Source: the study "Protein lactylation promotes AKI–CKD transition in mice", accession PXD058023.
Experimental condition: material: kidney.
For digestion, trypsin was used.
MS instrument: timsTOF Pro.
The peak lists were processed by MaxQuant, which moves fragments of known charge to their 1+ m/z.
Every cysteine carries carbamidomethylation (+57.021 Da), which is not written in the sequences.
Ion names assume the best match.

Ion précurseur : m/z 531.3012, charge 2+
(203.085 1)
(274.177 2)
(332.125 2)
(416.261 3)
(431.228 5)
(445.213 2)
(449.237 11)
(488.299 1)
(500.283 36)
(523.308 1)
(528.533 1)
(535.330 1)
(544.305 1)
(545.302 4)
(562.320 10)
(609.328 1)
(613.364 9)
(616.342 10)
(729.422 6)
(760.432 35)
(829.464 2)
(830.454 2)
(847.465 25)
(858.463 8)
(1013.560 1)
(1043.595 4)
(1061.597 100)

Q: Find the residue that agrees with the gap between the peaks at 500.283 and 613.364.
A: The gap amounts to 113.081; the matching residue is leucine or isoleucine (L/I) at residue mass 113.084.

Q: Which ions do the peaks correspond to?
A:
500.283	y4+
613.364	y5+ +I
760.432	y6+ +F
847.465	y7+ +S
449.237	b3+ +K(hib)SF
562.320	b4+ +I
431.228	b3-H2O+
544.305	b4-H2O+
274.177	a2+
1061.597	precursor+

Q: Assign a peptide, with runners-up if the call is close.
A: K(hib)SFIPVER - 90%

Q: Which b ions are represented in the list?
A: b3 and b4.